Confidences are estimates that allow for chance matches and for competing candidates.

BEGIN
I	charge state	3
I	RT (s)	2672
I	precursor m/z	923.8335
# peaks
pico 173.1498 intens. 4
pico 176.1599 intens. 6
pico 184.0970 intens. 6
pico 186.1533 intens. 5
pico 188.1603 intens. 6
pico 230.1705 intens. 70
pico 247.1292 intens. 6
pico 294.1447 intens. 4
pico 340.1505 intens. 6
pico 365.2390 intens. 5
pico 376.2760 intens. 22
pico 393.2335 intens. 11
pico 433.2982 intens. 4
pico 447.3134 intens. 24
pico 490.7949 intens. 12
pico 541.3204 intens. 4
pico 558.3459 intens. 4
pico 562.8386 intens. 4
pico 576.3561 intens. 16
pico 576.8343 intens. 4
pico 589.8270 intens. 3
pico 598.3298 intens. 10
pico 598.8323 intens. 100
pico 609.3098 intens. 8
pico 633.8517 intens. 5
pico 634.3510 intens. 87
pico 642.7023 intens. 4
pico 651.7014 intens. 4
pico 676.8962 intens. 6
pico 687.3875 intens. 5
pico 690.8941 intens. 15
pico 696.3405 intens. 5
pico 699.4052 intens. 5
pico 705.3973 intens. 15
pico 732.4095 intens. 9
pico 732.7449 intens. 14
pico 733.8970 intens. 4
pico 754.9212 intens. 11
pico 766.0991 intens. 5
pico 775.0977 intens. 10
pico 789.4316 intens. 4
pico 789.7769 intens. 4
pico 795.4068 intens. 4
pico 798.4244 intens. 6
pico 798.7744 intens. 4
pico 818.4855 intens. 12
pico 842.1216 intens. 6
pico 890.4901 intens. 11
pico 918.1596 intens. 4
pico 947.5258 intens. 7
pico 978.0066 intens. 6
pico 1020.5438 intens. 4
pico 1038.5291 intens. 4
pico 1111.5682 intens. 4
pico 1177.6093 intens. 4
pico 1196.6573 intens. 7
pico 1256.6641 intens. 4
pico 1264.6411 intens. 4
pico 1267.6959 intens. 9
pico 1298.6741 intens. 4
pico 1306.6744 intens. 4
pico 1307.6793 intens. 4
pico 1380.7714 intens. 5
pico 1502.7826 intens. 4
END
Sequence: [TMT6plex]-YSESVK[TMT6plex]DAQEK[Succinyl]LEQAEK[TMT6plex]
P(correct): 0.80
Competing matches: nothing close
Neutral mass: 2768.479 Da
Identified fragments: 230.1705 [intact tag], 365.2390 [a1], 376.2760 [y1], 393.2335 [b1], 558.3459 [y3-H2O], 576.3561 [y3], 576.8343 [b6²⁺], 609.3098 [b3], 634.3510 [b7²⁺], 687.3875 [y4-NH3], 696.3405 [b4], 733.8970 [b9²⁺], 795.4068 [b5], 798.4244 [b10²⁺], 918.1596 [prec-NH3³⁺], 1267.6959 [b7], 1502.7826 [y10]

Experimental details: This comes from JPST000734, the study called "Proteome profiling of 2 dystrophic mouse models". organism=Mus musculus. Sample details: strain: C57BL/6 background; material: tibialis anterior muscle; health: mixed: healthy and Duchenne muscular dystrophy models; time: 80 weeks of age; multiplexed genotypes: wild type, mdx, mdx52 (3 mice each); fraction: IEF fraction 31. The peptides come from proteins digested with trypsin. For these measurements the instrument was Q Exactive and fragmentation was done by HCD.